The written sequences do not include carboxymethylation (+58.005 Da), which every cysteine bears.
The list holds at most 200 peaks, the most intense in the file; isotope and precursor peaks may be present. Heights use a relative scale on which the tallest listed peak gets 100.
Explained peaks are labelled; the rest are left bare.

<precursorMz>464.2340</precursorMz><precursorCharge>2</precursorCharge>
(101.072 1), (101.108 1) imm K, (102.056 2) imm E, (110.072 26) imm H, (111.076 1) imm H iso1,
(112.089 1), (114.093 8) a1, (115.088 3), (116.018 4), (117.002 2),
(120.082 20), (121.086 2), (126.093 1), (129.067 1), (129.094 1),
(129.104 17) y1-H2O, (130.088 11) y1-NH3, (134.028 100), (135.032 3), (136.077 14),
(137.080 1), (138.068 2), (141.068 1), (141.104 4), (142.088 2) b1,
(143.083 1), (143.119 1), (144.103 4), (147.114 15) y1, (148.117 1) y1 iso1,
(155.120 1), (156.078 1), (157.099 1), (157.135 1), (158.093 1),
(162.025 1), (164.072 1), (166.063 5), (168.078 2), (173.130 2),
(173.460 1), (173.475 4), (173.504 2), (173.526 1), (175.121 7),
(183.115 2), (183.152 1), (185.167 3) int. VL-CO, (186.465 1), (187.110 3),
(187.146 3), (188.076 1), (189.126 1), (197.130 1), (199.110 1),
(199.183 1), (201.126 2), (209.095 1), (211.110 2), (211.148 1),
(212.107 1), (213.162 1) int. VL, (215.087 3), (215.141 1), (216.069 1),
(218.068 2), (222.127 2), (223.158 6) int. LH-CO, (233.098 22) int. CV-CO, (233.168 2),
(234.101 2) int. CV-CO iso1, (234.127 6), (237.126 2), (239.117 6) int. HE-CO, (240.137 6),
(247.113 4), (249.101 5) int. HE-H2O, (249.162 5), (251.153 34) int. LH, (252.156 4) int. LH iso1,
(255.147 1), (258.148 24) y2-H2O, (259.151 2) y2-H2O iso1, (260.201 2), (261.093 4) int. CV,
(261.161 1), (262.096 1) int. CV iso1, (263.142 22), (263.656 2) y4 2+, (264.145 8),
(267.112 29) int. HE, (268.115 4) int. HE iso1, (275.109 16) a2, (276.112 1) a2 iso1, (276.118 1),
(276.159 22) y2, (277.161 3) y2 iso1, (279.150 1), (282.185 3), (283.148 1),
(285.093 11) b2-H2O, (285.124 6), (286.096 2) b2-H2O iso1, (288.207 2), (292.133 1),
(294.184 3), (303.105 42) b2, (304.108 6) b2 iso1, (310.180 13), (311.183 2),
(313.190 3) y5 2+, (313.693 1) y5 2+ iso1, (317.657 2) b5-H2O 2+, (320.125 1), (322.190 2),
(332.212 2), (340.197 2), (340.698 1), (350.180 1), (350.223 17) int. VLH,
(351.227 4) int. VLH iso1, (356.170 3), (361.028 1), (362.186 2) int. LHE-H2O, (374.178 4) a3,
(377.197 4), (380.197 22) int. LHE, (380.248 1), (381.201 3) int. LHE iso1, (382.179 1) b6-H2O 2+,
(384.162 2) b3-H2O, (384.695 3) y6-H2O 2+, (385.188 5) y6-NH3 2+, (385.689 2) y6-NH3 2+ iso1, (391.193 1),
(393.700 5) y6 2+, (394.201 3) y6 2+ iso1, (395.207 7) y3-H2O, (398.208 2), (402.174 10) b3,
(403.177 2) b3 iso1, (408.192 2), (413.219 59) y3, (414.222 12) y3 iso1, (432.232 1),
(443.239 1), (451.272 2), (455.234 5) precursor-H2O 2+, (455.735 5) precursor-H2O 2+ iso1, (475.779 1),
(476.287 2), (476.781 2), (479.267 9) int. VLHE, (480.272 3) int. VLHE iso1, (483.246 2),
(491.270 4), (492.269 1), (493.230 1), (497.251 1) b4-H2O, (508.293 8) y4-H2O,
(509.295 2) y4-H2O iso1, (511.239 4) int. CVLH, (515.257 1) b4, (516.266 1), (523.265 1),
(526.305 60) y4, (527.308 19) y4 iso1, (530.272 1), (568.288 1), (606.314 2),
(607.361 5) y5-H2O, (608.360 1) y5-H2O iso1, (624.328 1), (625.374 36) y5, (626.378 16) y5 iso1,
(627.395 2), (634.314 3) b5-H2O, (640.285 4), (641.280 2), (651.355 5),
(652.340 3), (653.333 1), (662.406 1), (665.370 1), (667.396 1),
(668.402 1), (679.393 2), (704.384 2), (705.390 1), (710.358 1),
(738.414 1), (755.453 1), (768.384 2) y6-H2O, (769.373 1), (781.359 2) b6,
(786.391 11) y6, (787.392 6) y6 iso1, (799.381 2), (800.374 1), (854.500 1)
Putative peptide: [Formyl]-LCVLHEK [probable, 85%]
Modifications: formylation on the N-terminus; Chemical formula: C40H66N10O13S; Error: +0.3 ppm; Share of listed intensity explained: 63%; Cleavages seen: 6 of 6; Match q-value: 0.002; Neutral mass: 926.453 Da

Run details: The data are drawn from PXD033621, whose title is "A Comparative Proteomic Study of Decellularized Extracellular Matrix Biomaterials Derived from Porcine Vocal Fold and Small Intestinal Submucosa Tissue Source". The sample analysed here came from Sus scrofa. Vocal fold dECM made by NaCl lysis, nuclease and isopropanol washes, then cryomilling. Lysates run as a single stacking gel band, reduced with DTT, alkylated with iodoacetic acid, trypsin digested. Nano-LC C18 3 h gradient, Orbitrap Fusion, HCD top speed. Proteolysis was carried out with trypsin. Acquisition instrument: Orbitrap Fusion.